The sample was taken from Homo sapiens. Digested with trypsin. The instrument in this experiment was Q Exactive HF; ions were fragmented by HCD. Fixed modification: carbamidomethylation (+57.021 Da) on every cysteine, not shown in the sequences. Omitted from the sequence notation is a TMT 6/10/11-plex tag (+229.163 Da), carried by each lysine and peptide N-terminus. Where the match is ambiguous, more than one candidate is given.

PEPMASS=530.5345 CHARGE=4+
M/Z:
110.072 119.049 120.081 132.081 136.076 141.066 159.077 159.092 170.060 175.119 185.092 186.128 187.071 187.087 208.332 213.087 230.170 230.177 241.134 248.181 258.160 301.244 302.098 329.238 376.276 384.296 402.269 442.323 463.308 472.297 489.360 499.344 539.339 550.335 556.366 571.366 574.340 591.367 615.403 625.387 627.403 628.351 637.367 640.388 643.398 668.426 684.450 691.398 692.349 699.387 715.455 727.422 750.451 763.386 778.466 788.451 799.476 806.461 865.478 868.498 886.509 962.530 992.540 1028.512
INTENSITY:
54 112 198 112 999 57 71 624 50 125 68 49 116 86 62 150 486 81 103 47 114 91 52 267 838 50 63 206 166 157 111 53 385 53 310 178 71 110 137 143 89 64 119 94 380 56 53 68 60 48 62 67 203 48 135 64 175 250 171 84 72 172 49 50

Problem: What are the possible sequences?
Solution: {"VLNSYWVGEDSTYK": 0.99}

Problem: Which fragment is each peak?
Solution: 376.276 y1, 539.339 y2, 640.388 y3, 727.422 y4, 1028.512 y7, 329.238 b1, 442.323 b2, 556.366 b3, 643.398 b4, 806.461 b5, 992.540 b6, 625.387 b4-H2O, 788.451 b5-H2O, 301.244 a1, 615.403 a4, 778.466 a5, 159.077 GE-CO internal, 187.071 GE internal, 302.098 GED internal, 136.076 Imm-Y, 159.092 Imm-W, 230.170 tag ion

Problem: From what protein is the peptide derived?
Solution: Large ribosomal subunit protein eL15 (RPL15, P61313), residues 115 to 128.

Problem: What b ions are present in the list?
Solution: b1, b2, b3, b4, b5 and b6.

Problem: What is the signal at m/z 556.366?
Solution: The ion observed at m/z 556.366 is b3. It represents the first 3 residues (VLN), charge 1+.